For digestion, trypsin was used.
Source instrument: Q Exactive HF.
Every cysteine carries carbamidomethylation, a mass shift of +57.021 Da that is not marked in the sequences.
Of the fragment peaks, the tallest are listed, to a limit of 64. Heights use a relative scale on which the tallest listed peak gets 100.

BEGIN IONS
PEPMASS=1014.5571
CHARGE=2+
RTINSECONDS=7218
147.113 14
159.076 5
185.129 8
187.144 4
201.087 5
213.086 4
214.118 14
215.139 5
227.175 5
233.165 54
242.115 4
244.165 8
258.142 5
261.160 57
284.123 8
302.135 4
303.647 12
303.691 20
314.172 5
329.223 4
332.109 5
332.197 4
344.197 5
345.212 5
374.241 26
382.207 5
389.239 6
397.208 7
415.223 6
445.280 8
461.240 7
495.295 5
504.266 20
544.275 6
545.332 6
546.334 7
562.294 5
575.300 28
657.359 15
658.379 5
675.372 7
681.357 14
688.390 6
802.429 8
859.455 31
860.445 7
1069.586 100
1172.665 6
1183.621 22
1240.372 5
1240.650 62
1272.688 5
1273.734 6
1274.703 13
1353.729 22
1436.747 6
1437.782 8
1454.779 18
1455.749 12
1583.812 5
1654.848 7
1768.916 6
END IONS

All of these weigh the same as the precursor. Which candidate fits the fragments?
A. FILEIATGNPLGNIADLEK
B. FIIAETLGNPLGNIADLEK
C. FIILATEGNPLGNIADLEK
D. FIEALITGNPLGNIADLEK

B = FIIAETLGNPLGNIADLEK.

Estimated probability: 99%
Peak annotations:
| m/z | ion |
|---|---|
| 147.11 | y_1+ |
| 185.13 | internal IA |
| 187.14 | internal TL-CO |
| 201.09 | internal AE |
| 215.14 | internal TL |
| 227.18 | internal II |
| 233.17 | a_2+ |
| 258.14 | y_2-H2O+ |
| 261.16 | b_2+ |
| 284.12 | internal AET-H2O |
| 302.14 | internal AET |
| 314.17 | internal IAE |
| 374.24 | b_3+ |
| 382.21 | internal LGNP |
| 389.24 | y_3+ |
| 445.28 | b_4+ |
| 495.30 | internal PLGNI |
| 504.27 | y_4+ |
| 575.30 | y_5+ |
| 657.36 | b_6-H2O+ |
| 675.37 | b_6+ |
| 688.39 | y_6+ |
| 802.43 | y_7+ |
| 859.46 | y_8+ |
| 1069.59 | y_10+ |
| 1183.62 | y_11+ |
| 1240.65 | y_12+ |
| 1353.73 | y_13+ |
| 1436.75 | y_14-H2O+ |
| 1437.78 | y_14-NH3+ |
| 1454.78 | y_14+ |
| 1583.81 | y_15+ |
| 1654.85 | y_16+ |